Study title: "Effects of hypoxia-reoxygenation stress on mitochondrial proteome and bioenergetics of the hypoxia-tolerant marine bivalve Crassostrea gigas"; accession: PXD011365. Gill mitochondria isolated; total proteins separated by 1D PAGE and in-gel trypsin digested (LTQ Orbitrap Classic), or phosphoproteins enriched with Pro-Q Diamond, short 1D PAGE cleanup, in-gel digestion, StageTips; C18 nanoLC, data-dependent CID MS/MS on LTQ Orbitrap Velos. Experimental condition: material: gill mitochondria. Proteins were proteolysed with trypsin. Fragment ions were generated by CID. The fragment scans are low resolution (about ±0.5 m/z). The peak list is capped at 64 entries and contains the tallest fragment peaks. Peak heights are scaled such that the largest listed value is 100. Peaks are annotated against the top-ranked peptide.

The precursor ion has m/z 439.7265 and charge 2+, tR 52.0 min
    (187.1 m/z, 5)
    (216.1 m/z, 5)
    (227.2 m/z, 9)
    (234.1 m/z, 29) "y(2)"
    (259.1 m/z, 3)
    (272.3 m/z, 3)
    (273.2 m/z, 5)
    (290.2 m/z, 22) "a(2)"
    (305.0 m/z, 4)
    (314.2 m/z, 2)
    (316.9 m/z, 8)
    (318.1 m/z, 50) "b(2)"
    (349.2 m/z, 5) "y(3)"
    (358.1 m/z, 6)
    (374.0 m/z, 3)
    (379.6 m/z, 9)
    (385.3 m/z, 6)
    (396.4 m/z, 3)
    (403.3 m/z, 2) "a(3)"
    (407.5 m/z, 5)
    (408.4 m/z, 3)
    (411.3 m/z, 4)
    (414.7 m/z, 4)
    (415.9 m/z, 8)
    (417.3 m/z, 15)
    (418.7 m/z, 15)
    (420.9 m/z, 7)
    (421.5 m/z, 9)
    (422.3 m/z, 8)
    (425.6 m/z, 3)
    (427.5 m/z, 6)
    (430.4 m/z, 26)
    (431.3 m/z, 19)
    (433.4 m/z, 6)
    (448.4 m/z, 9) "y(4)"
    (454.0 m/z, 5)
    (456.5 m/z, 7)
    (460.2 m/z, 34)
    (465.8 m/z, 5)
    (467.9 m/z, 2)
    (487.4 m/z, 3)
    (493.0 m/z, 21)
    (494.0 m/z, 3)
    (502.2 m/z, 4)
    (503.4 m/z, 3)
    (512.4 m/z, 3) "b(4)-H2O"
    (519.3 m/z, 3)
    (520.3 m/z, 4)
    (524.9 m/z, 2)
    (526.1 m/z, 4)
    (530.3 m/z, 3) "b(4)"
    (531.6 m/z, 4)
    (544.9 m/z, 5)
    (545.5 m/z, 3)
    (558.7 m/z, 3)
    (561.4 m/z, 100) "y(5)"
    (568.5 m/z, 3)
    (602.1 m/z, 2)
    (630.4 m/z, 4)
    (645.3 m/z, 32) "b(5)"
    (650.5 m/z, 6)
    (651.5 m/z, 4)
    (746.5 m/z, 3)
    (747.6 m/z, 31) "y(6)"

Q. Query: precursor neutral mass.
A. Result 877.438 Da; calc: (m/z − 1.00728) × 2.

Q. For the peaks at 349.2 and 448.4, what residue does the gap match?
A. The observed gap, 99.2, agrees with the residue mass of valine (V), 99.1.

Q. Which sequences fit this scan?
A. MWLVDSK - near certain

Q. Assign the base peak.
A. The signal at m/z 561.4 corresponds to y(5), namely the last 5 residues (LVDSK), charge 1+.

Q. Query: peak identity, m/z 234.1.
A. m/z 234.1 = y(2); the last 2 residues (SK), charge 1+.

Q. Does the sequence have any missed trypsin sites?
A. Zero missed sites.